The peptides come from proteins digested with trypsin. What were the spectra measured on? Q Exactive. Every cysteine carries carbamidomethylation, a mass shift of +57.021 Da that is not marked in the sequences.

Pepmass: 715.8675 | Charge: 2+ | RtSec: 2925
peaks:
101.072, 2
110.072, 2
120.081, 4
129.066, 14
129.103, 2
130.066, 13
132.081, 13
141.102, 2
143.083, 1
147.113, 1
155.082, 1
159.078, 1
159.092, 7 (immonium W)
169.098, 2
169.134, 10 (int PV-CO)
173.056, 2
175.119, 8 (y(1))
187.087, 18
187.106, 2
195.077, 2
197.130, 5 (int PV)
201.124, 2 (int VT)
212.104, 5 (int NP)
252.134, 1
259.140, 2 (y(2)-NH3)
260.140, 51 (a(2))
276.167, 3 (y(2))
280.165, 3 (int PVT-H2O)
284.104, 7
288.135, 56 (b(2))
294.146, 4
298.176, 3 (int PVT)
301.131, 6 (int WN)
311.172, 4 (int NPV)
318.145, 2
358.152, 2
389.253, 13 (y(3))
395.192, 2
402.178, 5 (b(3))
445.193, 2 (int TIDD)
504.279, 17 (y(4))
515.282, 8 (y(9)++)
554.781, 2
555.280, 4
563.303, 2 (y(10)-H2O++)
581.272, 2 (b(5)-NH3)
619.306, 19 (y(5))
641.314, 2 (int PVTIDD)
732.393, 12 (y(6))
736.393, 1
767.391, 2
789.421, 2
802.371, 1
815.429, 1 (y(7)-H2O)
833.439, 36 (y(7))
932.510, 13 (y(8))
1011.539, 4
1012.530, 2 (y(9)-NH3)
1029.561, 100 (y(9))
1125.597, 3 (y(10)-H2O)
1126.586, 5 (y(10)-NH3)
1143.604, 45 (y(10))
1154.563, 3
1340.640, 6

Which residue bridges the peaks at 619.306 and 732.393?
The gap amounts to 113.087; the matching residue is leucine or isoleucine (L/I) at residue mass 113.084.

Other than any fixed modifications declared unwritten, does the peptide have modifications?
No, none.

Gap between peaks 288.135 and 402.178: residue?
Gap: 114.043 | Match: asparagine (N) | Residue mass: 114.043

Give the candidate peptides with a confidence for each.
TWNPVTIDDITR
Chance of being right: 99%

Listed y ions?
y1, y2, y3, y4, y5, y6, y7, y8, y9 and y10.

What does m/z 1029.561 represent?
The m/z 1029.561 peak is y(9), meaning the last 9 residues (PVTIDDITR), charge 1+.

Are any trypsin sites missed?
Missed cleavages: none.

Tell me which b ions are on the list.
b2 and b3.